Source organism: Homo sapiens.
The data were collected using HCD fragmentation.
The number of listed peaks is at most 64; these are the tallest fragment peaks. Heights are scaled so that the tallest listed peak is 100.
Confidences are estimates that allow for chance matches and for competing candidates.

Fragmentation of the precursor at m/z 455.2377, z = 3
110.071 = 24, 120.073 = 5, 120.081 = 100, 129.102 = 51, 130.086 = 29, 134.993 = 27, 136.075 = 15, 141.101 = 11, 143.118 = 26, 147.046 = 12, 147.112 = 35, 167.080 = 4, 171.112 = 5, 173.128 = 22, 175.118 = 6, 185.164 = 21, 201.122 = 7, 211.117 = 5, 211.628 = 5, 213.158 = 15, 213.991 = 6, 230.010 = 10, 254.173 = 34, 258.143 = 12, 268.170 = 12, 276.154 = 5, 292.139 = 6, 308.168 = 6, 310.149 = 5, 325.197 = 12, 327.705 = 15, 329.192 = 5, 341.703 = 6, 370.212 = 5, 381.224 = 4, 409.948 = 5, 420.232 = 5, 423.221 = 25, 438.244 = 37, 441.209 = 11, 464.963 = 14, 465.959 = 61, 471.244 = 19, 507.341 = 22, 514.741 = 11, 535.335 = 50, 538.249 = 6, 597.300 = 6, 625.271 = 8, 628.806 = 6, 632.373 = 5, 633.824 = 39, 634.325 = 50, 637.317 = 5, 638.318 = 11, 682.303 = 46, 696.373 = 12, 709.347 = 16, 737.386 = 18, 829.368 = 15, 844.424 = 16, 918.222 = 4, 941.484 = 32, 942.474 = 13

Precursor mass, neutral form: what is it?
1362.691 Da, which is the difference m/z − 1.00728 multiplied by 3.

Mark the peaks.
ion	m/z
y1 +K	147.112
y2 +E	276.154
y3 +F	423.221
y4 +D	538.249
y6 +GS	682.303
y7 +F	829.368
y11^2	633.824
b3 +PAR	325.197
b4^2 +P	211.628
b5 +L	535.335
b5^2	268.170
b6^2 +F	341.703
b7^2 +G	370.212
b9 +SD	941.484
b9^2	471.244
y1-18	129.102
y1-17	130.086
y2-18	258.143
b3-17	308.168
a2	141.101
a5	507.341
immonium F	120.081
y11^2 13C	634.325

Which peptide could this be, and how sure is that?
PARPLFGSDFEK, probability 0.99

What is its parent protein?
Interferon regulatory factor 2-binding protein 1 (IRF2BP1, Q8IU81), residues 187 to 198.